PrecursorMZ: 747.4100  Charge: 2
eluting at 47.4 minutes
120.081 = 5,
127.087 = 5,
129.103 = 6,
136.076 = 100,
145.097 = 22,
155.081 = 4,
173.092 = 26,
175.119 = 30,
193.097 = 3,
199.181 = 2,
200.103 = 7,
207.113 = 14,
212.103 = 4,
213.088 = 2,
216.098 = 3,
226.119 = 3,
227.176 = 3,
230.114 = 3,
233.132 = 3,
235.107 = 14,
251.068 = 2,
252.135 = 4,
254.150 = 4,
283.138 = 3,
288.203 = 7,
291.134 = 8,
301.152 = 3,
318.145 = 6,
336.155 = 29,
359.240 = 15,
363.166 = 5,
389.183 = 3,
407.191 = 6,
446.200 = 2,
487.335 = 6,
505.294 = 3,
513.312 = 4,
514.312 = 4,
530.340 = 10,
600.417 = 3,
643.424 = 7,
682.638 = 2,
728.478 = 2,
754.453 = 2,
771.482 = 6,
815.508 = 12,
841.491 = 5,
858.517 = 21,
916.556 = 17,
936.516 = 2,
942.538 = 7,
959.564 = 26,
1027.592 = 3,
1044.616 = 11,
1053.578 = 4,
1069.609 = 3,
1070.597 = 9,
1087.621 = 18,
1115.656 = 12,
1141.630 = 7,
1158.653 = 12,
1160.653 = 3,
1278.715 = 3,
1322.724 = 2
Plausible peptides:
1. TAYAQTSQIK[+43.0058]AIR | highly likely
Molecular formula: C64H108N20O21
Theoretical neutral mass: 1492.7998 Da
Share of listed intensity explained: 76%
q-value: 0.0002
From protein: Small ribosomal subunit protein eS1 (PTSG_09619, F2ULI5)
Taxon: Salpingoeca rosetta
Measured neutral mass: 1492.805 Da
Annotated peaks:
136.076	imm. Y
145.097	a2
155.081	b2-H2O
173.092	b2
175.119	y1
200.103	int. AQ
207.113	int. AY-CO
212.103	int. QT-H2O
216.098	int. SQ
230.114	int. QT
235.107	int. AY
283.138	int. AQT-H2O
288.203	y2
301.152	int. AQT
318.145	b3-H2O
336.155	b3
359.240	y3
363.166	int. YAQ
389.183	b4-H2O
407.191	b4
513.312	y4-NH3
530.340	y4
643.424	y5
754.453	y6-NH3
771.482	y6
841.491	y7-NH3
858.517	y7
942.538	y8-NH3
959.564	y8
1069.609	y9-H2O
1070.597	y9-NH3
1087.621	y9
1141.630	y10-NH3
1158.653	y10

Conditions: The proteins were cleaved with trypsin.